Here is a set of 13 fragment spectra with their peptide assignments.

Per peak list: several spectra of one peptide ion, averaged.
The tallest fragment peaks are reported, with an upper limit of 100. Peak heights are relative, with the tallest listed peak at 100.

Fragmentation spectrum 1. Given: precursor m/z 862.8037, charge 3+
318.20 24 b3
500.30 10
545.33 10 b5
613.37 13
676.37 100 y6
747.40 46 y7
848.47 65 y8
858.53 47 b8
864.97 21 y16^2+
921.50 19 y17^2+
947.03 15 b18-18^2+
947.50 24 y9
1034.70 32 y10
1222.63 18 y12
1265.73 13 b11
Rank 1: GIFVQSLIPFYVTSSVTAPGSFLR
Reliability: fairly high
Other candidates: n/a
PTMs: none; Theoretical neutral mass: 2585.3894 Da; Matched intensity: 95%; Protein: Inactive hydroxysteroid dehydrogenase-like protein 1 (Hsdl1, Q4V8B7)

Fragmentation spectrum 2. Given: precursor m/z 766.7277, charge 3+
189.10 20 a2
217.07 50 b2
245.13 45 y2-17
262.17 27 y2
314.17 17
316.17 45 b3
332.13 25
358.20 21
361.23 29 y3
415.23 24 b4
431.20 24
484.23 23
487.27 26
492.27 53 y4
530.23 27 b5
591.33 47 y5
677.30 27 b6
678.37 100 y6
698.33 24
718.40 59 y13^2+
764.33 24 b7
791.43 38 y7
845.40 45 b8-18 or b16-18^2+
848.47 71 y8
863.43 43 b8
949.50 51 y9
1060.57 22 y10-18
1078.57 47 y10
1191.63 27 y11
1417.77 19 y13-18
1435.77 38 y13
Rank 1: SEVVDFSVPFIETGISVMVSR
Reliability: high
Other candidates: n/a
PTMs: none; Theoretical neutral mass: 2297.1613 Da; Matched intensity: 86%; Protein: Glutamate receptor ionotropic, NMDA 2B (Grin2b, Q00960)

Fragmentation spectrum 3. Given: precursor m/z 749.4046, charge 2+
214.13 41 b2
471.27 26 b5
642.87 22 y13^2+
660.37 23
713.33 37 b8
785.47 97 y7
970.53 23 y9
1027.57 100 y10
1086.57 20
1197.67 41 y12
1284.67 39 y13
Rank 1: NVSGIGNAPAELSLR
Reliability: fairly high
Other candidates: n/a
PTMs: none; Theoretical neutral mass: 1496.7947 Da; Matched intensity: 91%

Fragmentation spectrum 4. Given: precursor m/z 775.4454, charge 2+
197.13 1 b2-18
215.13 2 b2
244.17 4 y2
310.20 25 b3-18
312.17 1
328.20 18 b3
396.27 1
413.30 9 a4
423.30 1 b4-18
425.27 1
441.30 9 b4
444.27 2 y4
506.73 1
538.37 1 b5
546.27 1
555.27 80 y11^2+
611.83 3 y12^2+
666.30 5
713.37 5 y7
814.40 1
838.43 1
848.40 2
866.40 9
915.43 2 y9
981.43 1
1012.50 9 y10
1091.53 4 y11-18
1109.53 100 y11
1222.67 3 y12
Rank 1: LTLLPPTTPGDTVPK
Reliability: high
Other candidates: n/a
PTMs: none; Theoretical neutral mass: 1548.8763 Da; Matched intensity: 91%; Protein: Mannosyl-oligosaccharide glucosidase (Mogs, O88941)

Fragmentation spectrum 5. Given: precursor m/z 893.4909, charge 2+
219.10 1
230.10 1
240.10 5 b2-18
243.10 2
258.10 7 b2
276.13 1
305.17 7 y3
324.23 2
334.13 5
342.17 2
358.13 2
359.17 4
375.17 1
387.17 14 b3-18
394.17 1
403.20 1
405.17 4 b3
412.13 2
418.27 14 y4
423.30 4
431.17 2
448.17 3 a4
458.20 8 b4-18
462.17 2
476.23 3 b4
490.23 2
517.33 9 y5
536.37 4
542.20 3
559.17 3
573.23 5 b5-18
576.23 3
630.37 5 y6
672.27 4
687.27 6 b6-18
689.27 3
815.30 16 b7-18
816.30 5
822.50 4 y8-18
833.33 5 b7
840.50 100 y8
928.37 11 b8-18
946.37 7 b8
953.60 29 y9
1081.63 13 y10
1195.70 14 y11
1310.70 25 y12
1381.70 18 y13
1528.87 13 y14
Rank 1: EQFADNQIPLLVIGTK
Reliability: high
Other candidates: n/a
PTMs: none; Theoretical neutral mass: 1784.9672 Da; Matched intensity: 85%

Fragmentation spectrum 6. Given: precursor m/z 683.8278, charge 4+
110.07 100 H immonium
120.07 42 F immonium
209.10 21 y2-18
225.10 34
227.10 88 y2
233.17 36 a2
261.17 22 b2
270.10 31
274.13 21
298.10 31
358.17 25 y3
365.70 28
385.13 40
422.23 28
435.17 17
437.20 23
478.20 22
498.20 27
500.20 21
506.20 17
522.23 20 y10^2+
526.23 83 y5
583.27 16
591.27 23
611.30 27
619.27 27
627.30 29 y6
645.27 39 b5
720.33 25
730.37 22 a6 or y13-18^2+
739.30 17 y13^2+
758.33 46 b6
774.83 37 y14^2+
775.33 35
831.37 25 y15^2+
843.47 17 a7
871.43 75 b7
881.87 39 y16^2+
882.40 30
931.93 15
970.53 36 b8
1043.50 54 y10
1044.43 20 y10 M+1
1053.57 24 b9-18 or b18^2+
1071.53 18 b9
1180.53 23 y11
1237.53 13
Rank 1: FLSHC(cam)LLVTLAC(cam)HHPGDFTPAMHA
Reliability: high
Other candidates: n/a
PTMs: carbamidomethylation on C5 and carbamidomethylation on C12; Theoretical neutral mass: 2731.2822 Da; Matched intensity: 63%; Protein: Hemoglobin subunit alpha-1/2 (Hba1, P01946)

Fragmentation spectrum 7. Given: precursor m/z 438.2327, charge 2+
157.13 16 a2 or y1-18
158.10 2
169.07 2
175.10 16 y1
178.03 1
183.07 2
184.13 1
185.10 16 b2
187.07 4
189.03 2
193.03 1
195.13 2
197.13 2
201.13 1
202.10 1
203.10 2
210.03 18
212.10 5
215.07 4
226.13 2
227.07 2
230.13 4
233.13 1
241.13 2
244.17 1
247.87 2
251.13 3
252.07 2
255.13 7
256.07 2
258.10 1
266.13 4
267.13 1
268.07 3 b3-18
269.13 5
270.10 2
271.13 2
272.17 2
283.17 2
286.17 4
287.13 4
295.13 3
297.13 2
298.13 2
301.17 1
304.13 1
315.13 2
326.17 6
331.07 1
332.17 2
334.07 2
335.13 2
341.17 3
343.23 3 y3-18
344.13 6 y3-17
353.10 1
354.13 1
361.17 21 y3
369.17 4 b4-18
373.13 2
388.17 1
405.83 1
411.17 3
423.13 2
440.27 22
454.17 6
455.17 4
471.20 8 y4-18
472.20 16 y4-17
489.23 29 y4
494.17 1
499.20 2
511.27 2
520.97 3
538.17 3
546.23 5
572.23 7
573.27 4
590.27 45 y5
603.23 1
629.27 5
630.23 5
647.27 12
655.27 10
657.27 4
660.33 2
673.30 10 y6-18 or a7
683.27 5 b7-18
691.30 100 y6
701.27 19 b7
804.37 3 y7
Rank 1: ALTTQGER
Reliability: high
Other candidates: n/a
PTMs: none; Theoretical neutral mass: 874.4508 Da; Matched intensity: 57%; Protein: Asialoglycoprotein receptor 1 (Asgr1, P02706)

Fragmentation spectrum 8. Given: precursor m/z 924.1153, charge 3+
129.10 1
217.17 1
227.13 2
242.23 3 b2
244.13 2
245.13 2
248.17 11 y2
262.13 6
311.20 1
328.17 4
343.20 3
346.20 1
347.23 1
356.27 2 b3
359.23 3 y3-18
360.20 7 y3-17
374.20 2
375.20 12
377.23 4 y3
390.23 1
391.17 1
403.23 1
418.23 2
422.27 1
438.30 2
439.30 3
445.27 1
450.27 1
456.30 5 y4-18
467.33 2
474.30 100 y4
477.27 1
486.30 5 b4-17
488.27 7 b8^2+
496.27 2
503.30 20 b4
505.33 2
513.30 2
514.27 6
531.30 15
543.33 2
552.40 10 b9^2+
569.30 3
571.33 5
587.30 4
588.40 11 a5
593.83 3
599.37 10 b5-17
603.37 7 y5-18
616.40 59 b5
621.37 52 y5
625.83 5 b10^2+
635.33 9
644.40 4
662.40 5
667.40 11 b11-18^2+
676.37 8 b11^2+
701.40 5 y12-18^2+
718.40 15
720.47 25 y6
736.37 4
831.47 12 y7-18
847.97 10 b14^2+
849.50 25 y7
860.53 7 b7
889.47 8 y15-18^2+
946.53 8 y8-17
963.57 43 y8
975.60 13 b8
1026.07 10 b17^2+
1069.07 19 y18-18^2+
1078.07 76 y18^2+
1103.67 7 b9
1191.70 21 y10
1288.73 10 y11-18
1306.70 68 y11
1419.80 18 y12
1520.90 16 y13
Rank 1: IKNM(ox)IPFDQM(ox)TIDDLNEVFPETK
Reliability: high
Other candidates: n/a
PTMs: oxidation on M4 and oxidation on M10; Theoretical neutral mass: 2769.3241 Da; Matched intensity: 85%; Protein: ATP synthase peripheral stalk subunit d, mitochondrial (Atp5pd, P31399)

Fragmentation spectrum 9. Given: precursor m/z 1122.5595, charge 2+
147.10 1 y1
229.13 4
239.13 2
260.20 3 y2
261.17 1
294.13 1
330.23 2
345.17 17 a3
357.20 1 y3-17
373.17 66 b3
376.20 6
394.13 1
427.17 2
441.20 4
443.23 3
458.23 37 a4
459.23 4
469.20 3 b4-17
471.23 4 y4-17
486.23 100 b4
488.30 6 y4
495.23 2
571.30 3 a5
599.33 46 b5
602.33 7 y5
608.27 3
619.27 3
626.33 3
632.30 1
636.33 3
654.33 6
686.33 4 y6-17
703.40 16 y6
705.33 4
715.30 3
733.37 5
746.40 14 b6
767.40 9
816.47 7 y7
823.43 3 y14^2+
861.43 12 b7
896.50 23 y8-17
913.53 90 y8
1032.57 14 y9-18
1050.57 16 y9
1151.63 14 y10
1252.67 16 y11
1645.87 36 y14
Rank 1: Q(pyro)NFLLFDMTTHPLTNNNIK
Reliability: high
Other candidates: n/a
PTMs: cyclisation to pyroglutamate on Q1; Theoretical neutral mass: 2243.1045 Da; Matched intensity: 89%; Protein: Golgi phosphoprotein 3 (Golph3, Q9ERE4)

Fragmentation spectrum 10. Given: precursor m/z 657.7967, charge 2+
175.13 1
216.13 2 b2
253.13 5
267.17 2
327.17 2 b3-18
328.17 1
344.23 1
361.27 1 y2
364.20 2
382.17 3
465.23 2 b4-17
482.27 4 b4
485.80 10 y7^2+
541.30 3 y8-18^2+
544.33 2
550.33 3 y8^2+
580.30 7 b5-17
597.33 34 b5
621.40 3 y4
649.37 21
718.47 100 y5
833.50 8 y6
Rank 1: NTEHDPPYWR
Reliability: high
Other candidates: n/a
PTMs: none; Theoretical neutral mass: 1313.5789 Da; Matched intensity: 82%; Protein: Mannosyl-oligosaccharide glucosidase (Mogs, O88941)

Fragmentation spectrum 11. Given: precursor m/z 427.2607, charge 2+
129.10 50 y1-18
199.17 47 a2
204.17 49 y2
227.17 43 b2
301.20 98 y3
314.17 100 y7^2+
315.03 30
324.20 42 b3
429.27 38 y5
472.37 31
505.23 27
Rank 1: LIPTGAPGK
Reliability: high
Other candidates: n/a
PTMs: none; Theoretical neutral mass: 852.5069 Da; Matched intensity: 84%

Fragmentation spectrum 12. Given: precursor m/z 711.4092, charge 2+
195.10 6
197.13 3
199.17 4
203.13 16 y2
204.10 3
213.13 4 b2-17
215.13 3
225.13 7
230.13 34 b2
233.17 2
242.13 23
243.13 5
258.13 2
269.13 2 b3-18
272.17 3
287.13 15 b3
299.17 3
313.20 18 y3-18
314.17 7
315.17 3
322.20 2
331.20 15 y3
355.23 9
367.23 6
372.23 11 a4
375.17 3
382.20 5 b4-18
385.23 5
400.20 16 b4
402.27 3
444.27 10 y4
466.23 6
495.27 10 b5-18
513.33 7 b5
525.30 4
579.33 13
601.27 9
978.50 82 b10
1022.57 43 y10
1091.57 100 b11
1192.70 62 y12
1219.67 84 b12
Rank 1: TQGLLASHGLLQLA
Reliability: high
Other candidates: n/a
PTMs: none; Theoretical neutral mass: 1420.8038 Da; Matched intensity: 80%

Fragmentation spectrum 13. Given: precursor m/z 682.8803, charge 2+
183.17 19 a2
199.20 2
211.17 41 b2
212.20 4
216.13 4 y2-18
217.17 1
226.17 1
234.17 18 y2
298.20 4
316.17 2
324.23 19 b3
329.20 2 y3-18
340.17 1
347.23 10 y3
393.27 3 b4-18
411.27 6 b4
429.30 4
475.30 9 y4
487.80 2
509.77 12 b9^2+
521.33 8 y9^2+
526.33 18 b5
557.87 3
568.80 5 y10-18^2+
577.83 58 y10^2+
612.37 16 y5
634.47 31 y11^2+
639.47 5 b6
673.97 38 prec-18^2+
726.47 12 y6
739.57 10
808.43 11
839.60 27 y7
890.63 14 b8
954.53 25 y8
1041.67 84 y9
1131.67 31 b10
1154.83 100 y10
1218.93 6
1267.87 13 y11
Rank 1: PLLSDLNHQISK
Reliability: high
Other candidates: n/a
PTMs: none; Theoretical neutral mass: 1363.7460 Da; Matched intensity: 93%; Protein: Peroxiredoxin-4 (Prdx4, Q9Z0V5)

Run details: Taxon: Rattus norvegicus. The peptide ions were fragmented by CID. MS2 resolution: low (0.5 m/z tolerance).